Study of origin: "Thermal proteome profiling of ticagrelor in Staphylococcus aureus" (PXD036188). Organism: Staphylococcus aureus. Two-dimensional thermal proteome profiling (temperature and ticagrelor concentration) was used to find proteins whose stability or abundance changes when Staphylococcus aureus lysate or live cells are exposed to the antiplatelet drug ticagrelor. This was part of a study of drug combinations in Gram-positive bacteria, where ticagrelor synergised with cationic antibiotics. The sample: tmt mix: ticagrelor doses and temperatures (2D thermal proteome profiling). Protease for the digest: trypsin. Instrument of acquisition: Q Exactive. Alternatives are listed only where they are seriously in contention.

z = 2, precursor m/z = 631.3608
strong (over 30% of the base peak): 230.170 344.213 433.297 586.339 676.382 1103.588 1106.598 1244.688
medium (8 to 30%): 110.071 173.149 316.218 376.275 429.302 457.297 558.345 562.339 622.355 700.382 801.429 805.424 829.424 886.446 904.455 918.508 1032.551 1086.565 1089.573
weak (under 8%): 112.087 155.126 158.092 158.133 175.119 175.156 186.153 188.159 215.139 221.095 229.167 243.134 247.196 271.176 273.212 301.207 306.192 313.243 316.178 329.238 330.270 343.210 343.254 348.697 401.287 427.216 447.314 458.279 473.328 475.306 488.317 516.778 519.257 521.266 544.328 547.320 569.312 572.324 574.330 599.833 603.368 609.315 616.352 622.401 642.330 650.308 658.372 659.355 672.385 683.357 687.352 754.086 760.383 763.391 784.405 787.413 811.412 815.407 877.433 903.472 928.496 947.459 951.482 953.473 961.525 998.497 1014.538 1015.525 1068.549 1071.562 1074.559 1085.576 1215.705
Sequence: [+229.1629]-NLENEGK[+229.1629], probability 99%
Modifications: a TMT 6/10/11-plex tag on the N-terminus and a TMT 6/10/11-plex tag on K7; Theoretical neutral mass: 1260.7080 Da; Mass error: -0.7 ppm; Cleavages seen: 6 of 6; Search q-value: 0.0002; Protein match: UPF0337 protein SAV0840 (SAV0840, Q99VG5); Protein positions: 26-32; Neutral mass: 1260.707 Da; Residues the ladder does not order: none
Peak annotations: {"215.14": "int(LE-CO)", "230.17": "tag ion", "243.13": "int(LE)", "316.22": "a1", "344.21": "b1", "376.28": "y1", "429.30": "a2", "433.30": "y2", "457.30": "b2", "544.33": "y3-H2O", "558.35": "a3", "562.34": "y3", "569.31": "b3-NH3", "586.34": "b3", "622.36": "precursor-H2O²⁺", "658.37": "y4-H2O", "659.36": "y4-NH3", "672.39": "a4", "676.38": "y4", "683.36": "b4-NH3", "700.38": "b4", "787.41": "y5-H2O", "801.43": "a5", "805.42": "y5", "811.41": "b5-H2O", "829.42": "b5", "886.45": "b6", "918.51": "y6"}